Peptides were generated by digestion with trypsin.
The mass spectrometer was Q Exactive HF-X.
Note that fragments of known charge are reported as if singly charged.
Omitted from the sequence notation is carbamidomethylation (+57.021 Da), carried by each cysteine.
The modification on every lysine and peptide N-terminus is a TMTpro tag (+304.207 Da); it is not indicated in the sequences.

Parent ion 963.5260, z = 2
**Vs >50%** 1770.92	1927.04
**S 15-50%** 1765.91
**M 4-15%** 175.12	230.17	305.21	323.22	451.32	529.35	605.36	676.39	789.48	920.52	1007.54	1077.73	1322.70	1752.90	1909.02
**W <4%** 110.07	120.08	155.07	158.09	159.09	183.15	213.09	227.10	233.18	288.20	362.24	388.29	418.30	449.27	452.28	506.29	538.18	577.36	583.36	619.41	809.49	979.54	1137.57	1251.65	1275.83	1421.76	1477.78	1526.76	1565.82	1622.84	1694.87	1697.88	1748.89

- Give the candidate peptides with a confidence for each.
  GSGVALMSNFEQLLR
Estimated probability: 99%

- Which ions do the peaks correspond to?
  120.08: immonium F, 158.09: y1-NH3, 175.12: y1, 288.20: y2, 305.21: whole tag, 362.24: b1, 449.27: b2, 506.29: b3, 529.35: y4, 577.36: a4, 605.36: b4, 676.39: b5, 789.48: b6, 920.52: b7, 1137.57: y9, 1477.78: y13